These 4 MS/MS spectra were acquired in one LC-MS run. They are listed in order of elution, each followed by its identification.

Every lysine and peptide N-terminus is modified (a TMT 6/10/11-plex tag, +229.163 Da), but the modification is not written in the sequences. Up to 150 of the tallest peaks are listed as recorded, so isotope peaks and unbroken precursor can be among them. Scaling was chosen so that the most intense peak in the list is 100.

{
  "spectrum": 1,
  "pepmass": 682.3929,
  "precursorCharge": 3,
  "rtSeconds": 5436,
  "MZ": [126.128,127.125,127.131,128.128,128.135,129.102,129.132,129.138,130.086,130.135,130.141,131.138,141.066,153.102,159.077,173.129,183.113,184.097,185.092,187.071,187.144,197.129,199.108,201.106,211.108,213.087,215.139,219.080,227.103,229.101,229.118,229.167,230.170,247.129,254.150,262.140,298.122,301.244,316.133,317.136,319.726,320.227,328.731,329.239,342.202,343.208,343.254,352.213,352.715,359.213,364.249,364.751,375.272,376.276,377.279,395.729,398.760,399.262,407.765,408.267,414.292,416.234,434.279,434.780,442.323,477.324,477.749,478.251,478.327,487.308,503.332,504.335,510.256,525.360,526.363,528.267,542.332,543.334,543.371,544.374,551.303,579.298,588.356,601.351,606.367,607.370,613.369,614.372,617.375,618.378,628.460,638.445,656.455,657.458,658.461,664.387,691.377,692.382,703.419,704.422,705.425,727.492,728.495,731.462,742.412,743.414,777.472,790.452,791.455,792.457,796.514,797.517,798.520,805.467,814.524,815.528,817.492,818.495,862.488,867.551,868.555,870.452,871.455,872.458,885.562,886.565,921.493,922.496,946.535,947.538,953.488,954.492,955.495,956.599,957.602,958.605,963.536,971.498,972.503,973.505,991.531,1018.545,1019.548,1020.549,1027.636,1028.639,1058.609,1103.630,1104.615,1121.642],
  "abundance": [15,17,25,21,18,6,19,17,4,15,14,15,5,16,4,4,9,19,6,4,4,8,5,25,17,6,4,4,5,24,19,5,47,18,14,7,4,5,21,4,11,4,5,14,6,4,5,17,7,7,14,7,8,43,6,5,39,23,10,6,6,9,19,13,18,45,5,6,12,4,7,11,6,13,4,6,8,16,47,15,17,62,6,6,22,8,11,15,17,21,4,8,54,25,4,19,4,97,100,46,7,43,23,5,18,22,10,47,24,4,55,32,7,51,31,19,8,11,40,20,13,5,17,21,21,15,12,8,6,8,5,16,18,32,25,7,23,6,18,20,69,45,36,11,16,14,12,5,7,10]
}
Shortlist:
- VLTLASAAAPMSPETK | 99%
Molecular formula: C85[13C]8H159N19[15N]2O27S
Calculated monoisotopic mass: 2044.1644 Da
Error: -3.7 ppm
Intensity explained: 54%
Bond coverage: 15 of 15
Protein: Very long-chain-fatty-acid--CoA ligase bubblegum (bgm, Q9V3S9)
Peak labels: 126.13 = reporter, 127.13 = reporter, 127.13 = reporter, 128.13 = reporter, 128.14 = reporter, 129.13 = reporter, 129.14 = reporter, 130.14 = reporter, 130.14 = reporter, 131.14 = reporter, 230.17 = intact tag, 298.12 = internal PMS-H2O, 301.24 = a1+, 316.13 = internal PMS, 317.14 = internal PMS M+1, 329.24 = b1+, 352.21 = y4++, 352.72 = y4++ M+1, 376.28 = y1+, 377.28 = y1+ M+1, 395.73 = y5++, 399.26 = internal LTLA, 442.32 = b2+, 477.32 = y2+, 478.33 = y2+ M+1, 525.36 = b3-H2O+, 526.36 = b3-H2O+ M+1, 543.37 = b3+, 544.37 = b3+ M+1, 588.36 = y3-H2O+, 606.37 = y3+, 607.37 = y3+ M+1, 628.46 = a4+, 638.45 = b4-H2O+, 656.46 = b4+, 657.46 = b4+ M+1, 658.46 = b4+ M+2, 703.42 = y4+, 704.42 = y4+ M+1, 705.43 = y4+ M+2, 727.49 = b5+, 728.50 = b5+ M+1, 790.45 = y5+, 791.46 = y5+ M+1, 792.46 = y5+ M+2, 796.51 = b6-H2O+, 797.52 = b6-H2O+ M+1, 798.52 = b6-H2O+ M+2, 814.52 = b6+, 815.53 = b6+ M+1, 867.55 = b7-H2O+, 868.56 = b7-H2O+ M+1, 885.56 = b7+, 886.57 = b7+ M+1, 921.49 = y6+, 922.50 = y6+ M+1, 956.60 = b8+, 957.60 = b8+ M+1, 958.61 = b8+ M+2, 1018.55 = y7+, 1019.55 = y7+ M+1, 1020.55 = y7+ M+2, 1027.64 = b9+, 1028.64 = b9+ M+1

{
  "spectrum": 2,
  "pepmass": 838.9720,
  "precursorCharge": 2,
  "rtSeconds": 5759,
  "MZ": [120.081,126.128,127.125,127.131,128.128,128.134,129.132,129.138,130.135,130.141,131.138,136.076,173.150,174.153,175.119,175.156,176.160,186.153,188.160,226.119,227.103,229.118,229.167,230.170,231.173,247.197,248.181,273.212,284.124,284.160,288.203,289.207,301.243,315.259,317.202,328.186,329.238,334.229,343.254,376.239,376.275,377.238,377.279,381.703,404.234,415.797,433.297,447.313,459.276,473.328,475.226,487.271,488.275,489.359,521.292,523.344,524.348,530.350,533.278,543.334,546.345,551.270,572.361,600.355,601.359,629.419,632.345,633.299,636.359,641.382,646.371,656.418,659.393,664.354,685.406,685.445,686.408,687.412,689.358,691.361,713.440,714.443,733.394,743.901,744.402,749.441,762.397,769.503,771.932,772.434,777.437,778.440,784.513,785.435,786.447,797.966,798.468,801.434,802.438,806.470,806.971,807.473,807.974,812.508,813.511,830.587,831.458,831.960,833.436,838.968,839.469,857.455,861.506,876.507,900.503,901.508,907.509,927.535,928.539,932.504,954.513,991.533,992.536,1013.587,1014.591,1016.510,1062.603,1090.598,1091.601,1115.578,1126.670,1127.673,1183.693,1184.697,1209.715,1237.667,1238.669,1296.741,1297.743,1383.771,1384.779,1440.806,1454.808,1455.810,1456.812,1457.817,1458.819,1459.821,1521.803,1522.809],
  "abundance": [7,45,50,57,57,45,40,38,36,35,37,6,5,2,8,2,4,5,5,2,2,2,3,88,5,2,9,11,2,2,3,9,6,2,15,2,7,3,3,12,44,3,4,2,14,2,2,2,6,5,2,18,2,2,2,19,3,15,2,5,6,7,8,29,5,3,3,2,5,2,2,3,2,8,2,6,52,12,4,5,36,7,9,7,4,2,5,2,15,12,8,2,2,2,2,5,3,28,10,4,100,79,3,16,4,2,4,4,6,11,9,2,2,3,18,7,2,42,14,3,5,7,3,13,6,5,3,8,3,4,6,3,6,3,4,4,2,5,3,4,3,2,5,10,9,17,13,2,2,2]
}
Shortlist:
- SSM(ox)LLVDYFK | 99%
Molecular formula: C72[13C]8H127N13[15N]2O21S
Calculated monoisotopic mass: 1675.9261 Da
Error: +2.0 ppm
Intensity explained: 77%
Bond coverage: 9 of 9
Peak labels: 120.08 = Imm-F, 126.13 = reporter, 127.13 = reporter, 127.13 = reporter, 128.13 = reporter, 128.13 = reporter, 129.13 = reporter, 129.14 = reporter, 130.14 = reporter, 130.14 = reporter, 131.14 = reporter, 136.08 = Imm-Y, 230.17 = intact tag, 231.17 = intact tag M+1, 289.21 = a1+, 317.20 = b1+, 328.19 = internal LVD, 376.24 = a2+, 376.28 = y1+, 377.28 = y1+ M+1, 404.23 = b2+, 487.27 = b3-CH4SO+, 488.28 = b3-CH4SO+ M+1, 523.34 = y2+, 524.35 = y2+ M+1, 551.27 = b3+, 600.36 = b4-CH4SO+, 601.36 = b4-CH4SO+ M+1, 636.36 = a4+, 664.35 = b4+, 686.41 = y3+, 687.41 = y3+ M+1, 713.44 = b5-CH4SO+, 714.44 = b5-CH4SO+ M+1, 749.44 = a5+, 777.44 = b5+, 778.44 = b5+ M+1, 801.43 = y4+, 802.44 = y4+ M+1, 806.97 = precursor-CH4SO++, 807.47 = precursor-CH4SO++ M+1, 807.97 = precursor-CH4SO++ M+2, 812.51 = b6-CH4SO+, 813.51 = b6-CH4SO+ M+1, 838.97 = precursor++, 839.47 = precursor++ M+1, 876.51 = b6+, 900.50 = y5+, 901.51 = y5+ M+1, 927.54 = b7-CH4SO+, 928.54 = b7-CH4SO+ M+1, 991.53 = b7+, 992.54 = b7+ M+1, 1013.59 = y6+, 1014.59 = y6+ M+1, 1090.60 = b8-CH4SO+, 1091.60 = b8-CH4SO+ M+1, 1126.67 = y7+, 1127.67 = y7+ M+1, 1209.72 = y8-CH4SO+, 1237.67 = b9-CH4SO+, 1238.67 = b9-CH4SO+ M+1, 1296.74 = y9-CH4SO+, 1297.74 = y9-CH4SO+ M+1

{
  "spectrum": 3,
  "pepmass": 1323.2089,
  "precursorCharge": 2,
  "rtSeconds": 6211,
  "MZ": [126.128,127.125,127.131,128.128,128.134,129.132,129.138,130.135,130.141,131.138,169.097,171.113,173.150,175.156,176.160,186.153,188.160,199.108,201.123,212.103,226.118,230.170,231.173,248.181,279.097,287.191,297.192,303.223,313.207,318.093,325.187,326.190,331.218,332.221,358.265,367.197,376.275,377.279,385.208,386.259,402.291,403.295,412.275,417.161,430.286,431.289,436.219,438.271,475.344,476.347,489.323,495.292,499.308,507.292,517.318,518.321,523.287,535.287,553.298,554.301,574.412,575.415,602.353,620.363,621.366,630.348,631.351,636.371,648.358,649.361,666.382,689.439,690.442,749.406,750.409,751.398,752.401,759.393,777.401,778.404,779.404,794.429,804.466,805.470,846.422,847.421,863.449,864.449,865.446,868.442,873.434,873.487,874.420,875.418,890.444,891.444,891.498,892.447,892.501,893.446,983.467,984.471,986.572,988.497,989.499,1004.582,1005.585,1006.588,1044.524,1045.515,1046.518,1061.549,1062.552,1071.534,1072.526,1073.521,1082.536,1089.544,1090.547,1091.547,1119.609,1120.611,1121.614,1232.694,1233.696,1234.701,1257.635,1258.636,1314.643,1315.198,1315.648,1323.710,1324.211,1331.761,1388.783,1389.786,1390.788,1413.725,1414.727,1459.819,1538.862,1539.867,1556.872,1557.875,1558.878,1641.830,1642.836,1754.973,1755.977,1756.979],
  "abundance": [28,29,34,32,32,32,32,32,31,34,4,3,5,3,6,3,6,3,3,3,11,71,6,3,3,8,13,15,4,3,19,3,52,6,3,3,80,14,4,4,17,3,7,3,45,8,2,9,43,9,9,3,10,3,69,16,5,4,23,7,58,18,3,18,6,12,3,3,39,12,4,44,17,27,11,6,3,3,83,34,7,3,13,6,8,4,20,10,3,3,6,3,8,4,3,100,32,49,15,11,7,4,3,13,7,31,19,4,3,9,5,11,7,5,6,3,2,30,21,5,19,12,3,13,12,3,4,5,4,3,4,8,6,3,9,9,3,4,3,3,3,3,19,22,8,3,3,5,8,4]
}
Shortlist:
- TVSMENPTPAGVIDISDDVVK | 99%
Molecular formula: C109[13C]8H195N25[15N]2O39S
Calculated monoisotopic mass: 2644.4035 Da
Error: -0.1 ppm
Intensity explained: 92%
Bond coverage: 20 of 20
Protein: D.melanogaster coding region cloned by GAL4 enhancer trap line (Chchd3, Q24269)
Peak labels: 126.13 = reporter, 127.13 = reporter, 127.13 = reporter, 128.13 = reporter, 128.13 = reporter, 129.13 = reporter, 129.14 = reporter, 130.14 = reporter, 130.14 = reporter, 131.14 = reporter, 169.10 = internal PA, 171.11 = internal PT-CO, 199.11 = internal PT, 201.12 = internal IS, 212.10 = internal NP, 226.12 = internal PAG, 230.17 = intact tag, 231.17 = intact tag M+1, 303.22 = a1+, 318.09 = internal SDD, 325.19 = internal PAGV, 326.19 = internal PAGV M+1, 331.22 = b1+, 332.22 = b1+ M+1, 358.27 = y1-H2O+, 367.20 = internal PTPA, 376.28 = y1+, 377.28 = y1+ M+1, 385.21 = internal GVID, 402.29 = a2+, 403.30 = a2+ M+1, 412.28 = b2-H2O+, 417.16 = internal SDDV, 430.29 = b2+, 431.29 = b2+ M+1, 438.27 = internal PAGVI, 475.34 = y2+, 476.35 = y2+ M+1, 489.32 = a3+, 499.31 = b3-H2O+, 517.32 = b3+, 518.32 = b3+ M+1, 523.29 = internal PTPAGV, 553.30 = internal PAGVID, 554.30 = internal PAGVID M+1, 574.41 = y3+, 575.42 = y3+ M+1, 620.36 = a4+, 621.37 = a4+ M+1, 630.35 = b4-H2O+, 631.35 = b4-H2O+ M+1, 648.36 = b4+, 649.36 = b4+ M+1, 666.38 = y10++, 689.44 = y4+, 690.44 = y4+ M+1, 749.41 = a5+, 750.41 = a5+ M+1, 759.39 = b5-H2O+, 777.40 = b5+, 778.40 = b5+ M+1, 779.40 = b5+ M+2, 804.47 = y5+, 805.47 = y5+ M+1, 863.45 = a6+, 864.45 = a6+ M+1, 865.45 = a6+ M+2, 873.43 = b6-H2O+, 873.49 = y6-H2O+, 874.42 = b6-NH3+, 875.42 = b6-NH3+ M+1, 891.44 = b6+, 891.50 = y6+, 892.45 = b6+ M+1, 892.50 = y6+ M+1, 893.45 = b6+ M+2, 986.57 = y7-H2O+, 988.50 = b7+, 989.50 = b7+ M+1, 1004.58 = y7+, 1005.59 = y7+ M+1, 1006.59 = y7+ M+2, 1061.55 = a8+, 1062.55 = a8+ M+1, 1071.53 = b8-H2O+, 1072.53 = b8-NH3+, 1073.52 = b8-NH3+ M+1, 1089.54 = b8+, 1090.55 = b8+ M+1, 1091.55 = b8+ M+2, 1119.61 = y8+, 1120.61 = y8+ M+1, 1121.61 = y8+ M+2, 1232.69 = y9+, 1233.70 = y9+ M+1, 1234.70 = y9+ M+2, 1257.64 = b10+, 1258.64 = b10+ M+1, 1331.76 = y10+, 1388.78 = y11+, 1389.79 = y11+ M+1, 1390.79 = y11+ M+2, 1413.73 = b12+, 1414.73 = b12+ M+1, 1459.82 = y12+, 1538.86 = y13-H2O+, 1539.87 = y13-H2O+ M+1, 1556.87 = y13+, 1557.88 = y13+ M+1, 1558.88 = y13+ M+2, 1641.83 = b14+, 1642.84 = b14+ M+1, 1754.97 = y15+, 1755.98 = y15+ M+1, 1756.98 = y15+ M+2

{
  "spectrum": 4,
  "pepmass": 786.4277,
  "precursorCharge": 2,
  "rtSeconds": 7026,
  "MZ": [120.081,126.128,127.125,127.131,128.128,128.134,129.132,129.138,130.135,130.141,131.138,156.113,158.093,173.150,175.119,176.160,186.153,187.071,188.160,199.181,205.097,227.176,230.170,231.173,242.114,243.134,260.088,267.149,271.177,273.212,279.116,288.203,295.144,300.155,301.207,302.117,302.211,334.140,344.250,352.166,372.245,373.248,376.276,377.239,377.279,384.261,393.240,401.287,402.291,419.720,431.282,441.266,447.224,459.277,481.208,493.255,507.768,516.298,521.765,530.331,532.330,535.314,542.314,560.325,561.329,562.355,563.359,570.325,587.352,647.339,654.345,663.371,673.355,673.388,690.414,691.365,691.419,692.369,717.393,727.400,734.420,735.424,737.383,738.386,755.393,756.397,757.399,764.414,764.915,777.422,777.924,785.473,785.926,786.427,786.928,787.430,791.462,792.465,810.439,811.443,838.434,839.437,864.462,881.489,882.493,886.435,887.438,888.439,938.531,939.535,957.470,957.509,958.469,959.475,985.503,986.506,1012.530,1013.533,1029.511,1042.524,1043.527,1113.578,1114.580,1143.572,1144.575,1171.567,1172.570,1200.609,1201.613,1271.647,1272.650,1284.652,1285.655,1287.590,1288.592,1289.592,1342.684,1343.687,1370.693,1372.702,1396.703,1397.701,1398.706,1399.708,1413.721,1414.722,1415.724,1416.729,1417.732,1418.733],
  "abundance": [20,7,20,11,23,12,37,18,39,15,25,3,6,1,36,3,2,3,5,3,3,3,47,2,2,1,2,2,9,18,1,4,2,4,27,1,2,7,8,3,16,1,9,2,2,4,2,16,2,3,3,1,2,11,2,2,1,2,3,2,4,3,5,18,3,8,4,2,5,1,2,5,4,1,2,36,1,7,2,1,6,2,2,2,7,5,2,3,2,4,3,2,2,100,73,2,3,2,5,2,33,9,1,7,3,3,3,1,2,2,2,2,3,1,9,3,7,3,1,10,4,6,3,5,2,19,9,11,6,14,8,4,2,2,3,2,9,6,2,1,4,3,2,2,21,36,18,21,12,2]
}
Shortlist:
- AASTMFFGELLR | 99%
Molecular formula: C69[13C]4H115N16[15N]O19S
Calculated monoisotopic mass: 1570.8380 Da
Error: +1.8 ppm
Intensity explained: 78%
Bond coverage: 11 of 11
Protein: NADH dehydrogenase (ubiquinone) 23 kDa subunit (ND-23, Q9VF27)
Peak labels: 120.08 = Imm-F, 126.13 = reporter, 127.13 = reporter, 127.13 = reporter, 128.13 = reporter, 128.13 = reporter, 129.13 = reporter, 129.14 = reporter, 130.14 = reporter, 130.14 = reporter, 131.14 = reporter, 158.09 = y1-NH3+, 175.12 = y1+, 187.07 = internal GE, 199.18 = internal LL-CO, 205.10 = internal FG, 227.18 = internal LL, 230.17 = intact tag, 231.17 = intact tag M+1, 243.13 = internal EL, 267.15 = internal FF-CO, 271.18 = y2-NH3+, 273.21 = a1+, 279.12 = internal MF, 288.20 = y2+, 295.14 = internal FF, 300.16 = internal GEL, 301.21 = b1+, 302.21 = b1+ M+1, 334.14 = internal FGE, 344.25 = a2+, 352.17 = internal FFG, 372.25 = b2+, 373.25 = b2+ M+1, 384.26 = y3-NH3+, 401.29 = y3+, 402.29 = y3+ M+1, 431.28 = a3+, 441.27 = b3-H2O+, 447.22 = internal FGEL, 459.28 = b3+, 481.21 = internal FFGE, 530.33 = y4+, 532.33 = a4+, 542.31 = b4-H2O+, 560.33 = b4+, 561.33 = b4+ M+1, 570.33 = y5-NH3+, 587.35 = y5+, 663.37 = a5+, 673.36 = b5-H2O+, 691.37 = b5+, 692.37 = b5+ M+1, 717.39 = y6-NH3+, 734.42 = y6+, 735.42 = y6+ M+1, 777.42 = precursor-H2O++, 777.92 = precursor-H2O++ M+1, 786.43 = precursor++, 786.93 = precursor++ M+1, 787.43 = precursor++ M+2, 810.44 = a6+, 811.44 = a6+ M+1, 838.43 = b6+, 839.44 = b6+ M+1, 864.46 = y7-NH3+, 881.49 = y7+, 882.49 = y7+ M+1, 957.51 = a7+, 985.50 = b7+, 986.51 = b7+ M+1, 1012.53 = y8+, 1013.53 = y8+ M+1, 1042.52 = b8+, 1043.53 = b8+ M+1, 1113.58 = y9+, 1114.58 = y9+ M+1, 1143.57 = a9+, 1144.58 = a9+ M+1, 1171.57 = b9+, 1172.57 = b9+ M+1, 1200.61 = y10+, 1201.61 = y10+ M+1, 1271.65 = y11+, 1272.65 = y11+ M+1, 1284.65 = b10+, 1285.66 = b10+ M+1

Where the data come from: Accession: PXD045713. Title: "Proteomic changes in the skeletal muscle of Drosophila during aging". Organism: Drosophila melanogaster. Sample conditions: run type: fraction series; strain: w1118; material: thorax (skeletal muscle), male; mixed conditions: age 1 week and 8 weeks; fraction: 11. Protein cleavage by trypsin. Fragment spectra were generated by HCD and measured on Orbitrap Fusion.